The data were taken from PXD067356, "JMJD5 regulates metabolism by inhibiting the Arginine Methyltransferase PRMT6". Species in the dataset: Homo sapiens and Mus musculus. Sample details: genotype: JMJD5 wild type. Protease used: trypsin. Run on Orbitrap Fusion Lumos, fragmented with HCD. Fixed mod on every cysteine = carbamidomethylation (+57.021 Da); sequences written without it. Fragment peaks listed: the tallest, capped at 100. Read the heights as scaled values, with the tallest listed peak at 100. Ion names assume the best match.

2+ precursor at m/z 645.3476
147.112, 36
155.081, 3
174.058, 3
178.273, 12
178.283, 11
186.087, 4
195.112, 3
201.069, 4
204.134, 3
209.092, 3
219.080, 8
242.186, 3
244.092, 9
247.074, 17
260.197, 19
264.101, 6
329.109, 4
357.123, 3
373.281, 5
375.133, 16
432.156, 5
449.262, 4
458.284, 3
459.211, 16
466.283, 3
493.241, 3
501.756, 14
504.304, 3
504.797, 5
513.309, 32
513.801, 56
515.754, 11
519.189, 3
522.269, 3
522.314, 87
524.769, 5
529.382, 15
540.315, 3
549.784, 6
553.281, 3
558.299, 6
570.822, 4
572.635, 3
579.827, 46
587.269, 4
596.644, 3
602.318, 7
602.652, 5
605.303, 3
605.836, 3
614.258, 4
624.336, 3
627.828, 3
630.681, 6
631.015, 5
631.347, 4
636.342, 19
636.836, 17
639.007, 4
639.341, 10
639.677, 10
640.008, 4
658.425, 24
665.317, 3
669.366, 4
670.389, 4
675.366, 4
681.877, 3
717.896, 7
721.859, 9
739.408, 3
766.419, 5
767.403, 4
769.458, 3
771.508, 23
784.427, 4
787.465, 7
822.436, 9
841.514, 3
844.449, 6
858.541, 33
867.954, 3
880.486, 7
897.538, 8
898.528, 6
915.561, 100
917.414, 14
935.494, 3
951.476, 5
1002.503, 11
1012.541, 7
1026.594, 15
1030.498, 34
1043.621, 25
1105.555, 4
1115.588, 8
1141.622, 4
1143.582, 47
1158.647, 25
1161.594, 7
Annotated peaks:
147.112,y1 +K
260.197,y2 +L
373.281,y3 +I
529.382,y4 +R
658.425,y5 +E
771.508,y6 +I
858.541,y7 +S
915.561,y8 +G
458.284,y8(2+)
1043.621,y9 +Q
522.314,y9(2+)
1158.647,y10 +D
579.827,y10(2+)
247.074,b2 +MD
375.133,b3 +Q
432.156,b4 +G
519.189,b5 +S
917.414,b8 +IER
459.211,b8(2+)
1030.498,b9 +I
515.754,b9(2+)
1143.582,b10 +L
242.186,y2-18
841.514,y7-17
898.528,y8-17
1026.594,y9-17
513.309,y9-18(2+)
513.801,y9-17(2+)
1141.622,y10-17
570.822,y10-18(2+)
357.123,b3-18
614.258,b6-18
219.080,a2
1002.503,a9
1115.588,a10
636.342,precursor-18(2+)
636.836,precursor-17(2+)
186.087,internal QG
Possible identities:
* MDQGSIERILK | confident, 99%
Modifications: none
Monoisotopic mass: 1288.6809 Da
Precursor error: -0.2 ppm
Share of listed intensity explained: 72%
Bonds covered: 10 of 10
Measured neutral mass: 1288.681 Da
Order not fixed by the main ion series: none
Further peaks fit a co-eluting peptide: GEGPEFDVNLSK (2+), giving b3 244.092, y6 675.366, y7 822.436, y8 951.476, y10 1105.555